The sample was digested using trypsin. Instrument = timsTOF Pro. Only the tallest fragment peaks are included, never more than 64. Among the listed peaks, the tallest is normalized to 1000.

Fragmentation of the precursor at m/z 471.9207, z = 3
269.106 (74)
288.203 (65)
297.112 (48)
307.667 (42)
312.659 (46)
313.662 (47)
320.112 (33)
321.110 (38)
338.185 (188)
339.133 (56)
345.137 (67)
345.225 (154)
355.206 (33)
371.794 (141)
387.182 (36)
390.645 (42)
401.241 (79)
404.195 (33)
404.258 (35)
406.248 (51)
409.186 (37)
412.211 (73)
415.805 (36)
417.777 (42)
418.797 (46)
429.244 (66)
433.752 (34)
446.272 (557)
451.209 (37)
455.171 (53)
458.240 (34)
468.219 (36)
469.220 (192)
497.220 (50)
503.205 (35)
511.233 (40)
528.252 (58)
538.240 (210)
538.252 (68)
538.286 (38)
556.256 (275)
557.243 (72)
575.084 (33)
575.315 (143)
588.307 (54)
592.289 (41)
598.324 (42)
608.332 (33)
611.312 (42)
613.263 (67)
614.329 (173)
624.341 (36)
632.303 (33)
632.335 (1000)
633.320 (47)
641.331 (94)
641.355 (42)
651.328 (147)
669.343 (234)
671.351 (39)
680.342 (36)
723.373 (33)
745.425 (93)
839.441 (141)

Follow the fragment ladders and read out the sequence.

Precursor m/z 471.9207 at 3+ works out to 1412.740 Da neutral mass.

Reading from the C-terminal end, the y series starts at water plus a proton (19.018):
y2 288.203: +269.185 = possibly L/I + R (order not shown)
y3 345.225: +57.022 = G
y4 446.272: +101.047 = T
y5 575.315: +129.043 = E
y6 632.335: +57.020 = G
y7 745.425: +113.090 = L/I
MH+ exceeds the last y ion by 668.32, corresponding to an open gap

b series (read from the N-terminus; start 1.007, a proton):
b? 338.185: +337.178 = an open gap
b? 469.220: +131.035 = M
b? 556.256: +87.036 = S
b? 669.343: +113.087 = L/I
b? 839.441: +170.098 = possibly A + V, or G + L/I (order not shown)

Result: {337.178}MSLLGETG{269.185}, incomplete where a mass is shown. Any L could be I.

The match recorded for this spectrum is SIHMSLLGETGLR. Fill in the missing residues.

SIH accounts for the 337.178 gap (calc. 337.175).
LR accounts for the 269.185 gap (calc. 269.185).
Its calculated mass is 1412.745 Da, and the precursor gives 1412.740.

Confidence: very strong
What each peak is: 288.203 -> y2+, 345.225 -> y3+, 446.272 -> y4+, 575.315 -> y5+, 632.335 -> y6+, 745.425 -> y7+, 338.185 -> b3+, 469.220 -> b4+, 556.256 -> b5+, 669.343 -> b6+, 839.441 -> b8+, 429.244 -> y4-NH3+, 614.329 -> y6-H2O+, 307.667 -> y6-H2O++, 598.324 -> y11-H2O++, 451.209 -> b4-H2O+, 538.240 -> b5-H2O+, 651.328 -> b6-H2O+, 611.312 -> b12-H2O++, 269.106 -> int HM